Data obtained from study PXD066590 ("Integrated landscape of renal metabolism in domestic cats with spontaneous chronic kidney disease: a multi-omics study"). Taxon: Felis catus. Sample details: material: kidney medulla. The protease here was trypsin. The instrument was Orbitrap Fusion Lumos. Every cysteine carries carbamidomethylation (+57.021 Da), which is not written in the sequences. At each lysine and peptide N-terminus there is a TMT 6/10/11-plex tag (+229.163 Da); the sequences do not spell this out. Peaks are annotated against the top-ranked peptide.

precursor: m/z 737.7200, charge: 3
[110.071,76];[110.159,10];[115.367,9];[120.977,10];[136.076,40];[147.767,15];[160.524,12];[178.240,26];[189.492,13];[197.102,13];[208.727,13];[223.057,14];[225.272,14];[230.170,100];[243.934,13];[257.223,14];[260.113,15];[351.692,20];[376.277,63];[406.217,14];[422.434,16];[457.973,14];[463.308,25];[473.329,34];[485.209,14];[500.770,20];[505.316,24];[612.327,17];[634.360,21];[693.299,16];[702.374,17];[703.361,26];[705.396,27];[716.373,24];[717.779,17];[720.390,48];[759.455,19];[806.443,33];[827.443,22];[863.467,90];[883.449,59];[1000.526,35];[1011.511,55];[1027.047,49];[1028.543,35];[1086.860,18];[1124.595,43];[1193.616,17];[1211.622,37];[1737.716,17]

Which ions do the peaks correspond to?
imm. H 110.071; imm. Y 136.076; cleaved tag 230.170; y(1) 376.277; y(7)^2 500.770; y(2) 505.316; y(3) 634.360; b(4)-H2O 702.374; b(10)^2 703.361; y(4) 705.396; b(4) 720.390; y(5) 806.443; y(6) 863.467; b(5) 883.449; y(7) 1000.526; b(6) 1011.511; b(7) 1124.595; b(8)-H2O 1193.616; b(8) 1211.622

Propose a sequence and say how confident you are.
FNQTYQLSHGTAEEK - almost certain, 99%

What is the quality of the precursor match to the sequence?
Theoretical m/z 737.7197; mass error +0.4 ppm.

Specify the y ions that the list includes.
y1, y2, y3, y4, y5, y6 and y7.

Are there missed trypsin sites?
The peptide contains none.